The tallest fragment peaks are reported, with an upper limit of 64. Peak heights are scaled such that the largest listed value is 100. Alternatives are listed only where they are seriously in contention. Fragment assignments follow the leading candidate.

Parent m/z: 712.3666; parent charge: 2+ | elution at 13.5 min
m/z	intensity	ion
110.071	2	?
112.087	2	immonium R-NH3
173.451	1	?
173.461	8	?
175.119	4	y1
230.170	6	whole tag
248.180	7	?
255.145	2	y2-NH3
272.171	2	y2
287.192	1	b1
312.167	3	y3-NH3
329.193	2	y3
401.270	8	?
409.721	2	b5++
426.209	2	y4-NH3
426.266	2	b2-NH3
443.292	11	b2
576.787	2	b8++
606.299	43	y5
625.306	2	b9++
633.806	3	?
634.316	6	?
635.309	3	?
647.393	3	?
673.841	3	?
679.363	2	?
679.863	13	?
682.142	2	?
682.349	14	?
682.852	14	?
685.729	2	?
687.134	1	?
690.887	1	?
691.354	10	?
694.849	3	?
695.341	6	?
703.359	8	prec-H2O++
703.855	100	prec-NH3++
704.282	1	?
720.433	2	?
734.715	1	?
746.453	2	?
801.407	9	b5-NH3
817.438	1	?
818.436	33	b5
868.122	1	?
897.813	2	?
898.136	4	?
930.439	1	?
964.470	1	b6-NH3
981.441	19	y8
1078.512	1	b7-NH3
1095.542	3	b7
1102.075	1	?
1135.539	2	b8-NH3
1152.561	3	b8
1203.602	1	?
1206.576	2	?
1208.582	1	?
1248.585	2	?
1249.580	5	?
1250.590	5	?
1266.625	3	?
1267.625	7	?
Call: [TMT6plex]-GRPYDYNGPR
Confidence: very high, 99%
Close rivals: none found
Mods: a TMT 6/10/11-plex tag on the N-terminus | Precursor error: -1.4 ppm | Backbone bonds with an ion: 6 of 9 | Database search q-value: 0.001 | From protein: Protein disulfide-isomerase A4 (PDIA4, P13667) | Order not shown by the fragments: P3-D5, Y6-N7

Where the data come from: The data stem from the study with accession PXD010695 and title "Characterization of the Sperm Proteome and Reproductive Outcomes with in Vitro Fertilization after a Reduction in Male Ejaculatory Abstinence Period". Taxonomy: Homo sapiens. Sample conditions: material: sperm from semen; clinical group: normal. Protein digestion was performed with trypsin. Spectra from Orbitrap Fusion, fragmentation method HCD.